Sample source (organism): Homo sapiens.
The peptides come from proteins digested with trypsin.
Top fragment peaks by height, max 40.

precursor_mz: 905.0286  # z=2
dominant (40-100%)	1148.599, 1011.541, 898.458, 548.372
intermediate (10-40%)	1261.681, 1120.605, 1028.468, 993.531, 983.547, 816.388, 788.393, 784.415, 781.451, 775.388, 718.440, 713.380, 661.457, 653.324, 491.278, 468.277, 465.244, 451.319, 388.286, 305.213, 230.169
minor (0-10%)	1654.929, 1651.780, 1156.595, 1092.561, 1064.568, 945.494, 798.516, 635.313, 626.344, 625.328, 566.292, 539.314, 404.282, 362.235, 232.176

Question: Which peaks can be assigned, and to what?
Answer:
305.213  intact tag
451.319  y1
468.277  b1
539.314  b2
548.372  y2
566.292  b8-17^2
626.344  b3
661.457  y3
713.380  b4
784.415  b5
798.516  y4
898.458  b6
983.547  a7
993.531  b7-18
1011.541  b7
1120.605  a8
1148.599  b8
1261.681  b9

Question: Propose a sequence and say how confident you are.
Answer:
1. [TMTpro]-YASSANLHLPK[TMTpro], 99%